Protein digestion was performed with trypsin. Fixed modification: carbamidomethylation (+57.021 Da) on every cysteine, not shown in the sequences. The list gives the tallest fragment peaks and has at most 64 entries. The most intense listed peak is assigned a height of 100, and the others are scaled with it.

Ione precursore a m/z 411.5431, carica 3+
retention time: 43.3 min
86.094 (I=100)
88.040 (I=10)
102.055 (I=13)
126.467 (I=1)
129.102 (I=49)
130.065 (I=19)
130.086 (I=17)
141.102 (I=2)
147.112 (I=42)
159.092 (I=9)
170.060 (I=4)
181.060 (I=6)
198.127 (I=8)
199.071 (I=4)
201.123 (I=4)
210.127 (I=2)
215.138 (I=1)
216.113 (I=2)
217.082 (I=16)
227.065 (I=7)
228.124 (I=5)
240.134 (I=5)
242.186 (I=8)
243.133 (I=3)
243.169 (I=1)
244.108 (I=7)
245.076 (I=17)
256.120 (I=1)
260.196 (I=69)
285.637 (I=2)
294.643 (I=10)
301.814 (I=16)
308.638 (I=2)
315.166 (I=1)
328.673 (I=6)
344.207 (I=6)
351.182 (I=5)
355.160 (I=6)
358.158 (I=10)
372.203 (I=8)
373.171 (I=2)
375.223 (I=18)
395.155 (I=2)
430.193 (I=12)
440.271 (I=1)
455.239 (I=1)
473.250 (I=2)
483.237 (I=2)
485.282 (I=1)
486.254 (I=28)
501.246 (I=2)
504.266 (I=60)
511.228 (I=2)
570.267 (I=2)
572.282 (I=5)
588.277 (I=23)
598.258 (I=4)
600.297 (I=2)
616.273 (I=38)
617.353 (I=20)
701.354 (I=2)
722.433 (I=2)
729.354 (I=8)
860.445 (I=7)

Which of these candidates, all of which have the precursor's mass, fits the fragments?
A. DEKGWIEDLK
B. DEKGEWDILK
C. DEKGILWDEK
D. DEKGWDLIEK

Option A: DEKGWIEDLK. In terms of matched b and y ions, the counts are 12 for A, 6 for B, 5 for C and 8 for D.

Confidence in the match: almost certain
Annotated peaks: 147.11: y1 | 260.20: y2 | 375.22: y3 | 504.27: y4 | 617.35: y5 | 860.45: y7 | 245.08: b2 | 373.17: b3 | 430.19: b4 | 616.27: b5 | 308.64: b5^2 | 729.35: b6 | 129.10: y1-18 | 130.09: y1-17 | 242.19: y2-18 | 243.17: y2-17 | 486.25: y4-18 | 227.07: b2-18 | 355.16: b3-18 | 598.26: b5-18 | 88.04: a1 | 217.08: a2 | 588.28: a5 | 215.14: int IE-28 | 216.11: int GW-28 | 243.13: int IE | 244.11: int GW | 315.17: int EKG | 358.16: int IED | 372.20: int KGW | 485.28: int KGWI | 501.25: int EKGW | 86.09: imm(L/I) | 102.06: imm(E) | 159.09: imm(W)